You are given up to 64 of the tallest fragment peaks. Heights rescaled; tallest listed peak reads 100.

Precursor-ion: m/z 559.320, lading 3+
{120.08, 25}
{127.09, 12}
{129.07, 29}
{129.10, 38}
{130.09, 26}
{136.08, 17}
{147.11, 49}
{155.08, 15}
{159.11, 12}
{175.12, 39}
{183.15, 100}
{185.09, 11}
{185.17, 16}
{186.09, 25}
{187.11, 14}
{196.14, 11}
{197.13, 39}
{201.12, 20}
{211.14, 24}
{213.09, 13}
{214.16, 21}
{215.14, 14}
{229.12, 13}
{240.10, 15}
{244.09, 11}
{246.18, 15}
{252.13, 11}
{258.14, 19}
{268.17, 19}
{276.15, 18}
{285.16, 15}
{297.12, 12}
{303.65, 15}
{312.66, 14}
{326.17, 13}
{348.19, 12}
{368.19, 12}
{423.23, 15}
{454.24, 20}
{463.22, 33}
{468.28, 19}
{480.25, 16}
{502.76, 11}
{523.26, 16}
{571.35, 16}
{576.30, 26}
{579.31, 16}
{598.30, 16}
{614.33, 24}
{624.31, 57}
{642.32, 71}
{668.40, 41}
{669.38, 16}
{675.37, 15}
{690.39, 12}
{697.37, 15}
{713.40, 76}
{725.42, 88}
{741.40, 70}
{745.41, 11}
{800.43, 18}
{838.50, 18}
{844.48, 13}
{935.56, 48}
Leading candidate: RAPESTVPIGPPVEVK
Confidence in the match: very strong, 99%
Mods: none; Formula: C75H126N20O23; Calculated monoisotopic mass: 1674.9305 Da; Share of listed intensity explained: 48%; Bond coverage: 9 of 15; Organism: Caenorhabditis elegans; Residues the ladder does not order: R1-E4, S5-T6, P12-E14
Assignments: 147.11 -> y1, 246.18 -> y2, 571.35 -> y5, 668.40 -> y6, 725.42 -> y7, 838.50 -> y8, 935.56 -> y9, 468.28 -> y9++, 454.24 -> b4, 642.32 -> b6, 741.40 -> b7, 129.10 -> y1-H2O, 130.09 -> y1-NH3, 523.26 -> b5-H2O, 624.31 -> b6-H2O, 312.66 -> b6-H2O++, 614.33 -> a6, 713.40 -> a7, 252.13 -> int. GPP, 268.17 -> int. PIG, 326.17 -> int. PVE, 423.23 -> int. PPVE

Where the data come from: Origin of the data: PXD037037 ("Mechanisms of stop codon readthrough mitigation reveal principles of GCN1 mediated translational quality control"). Organisms in this study: Caenorhabditis elegans and Homo sapiens. Digestion protease: trypsin. Data were collected with HCD fragmentation on Q Exactive HF.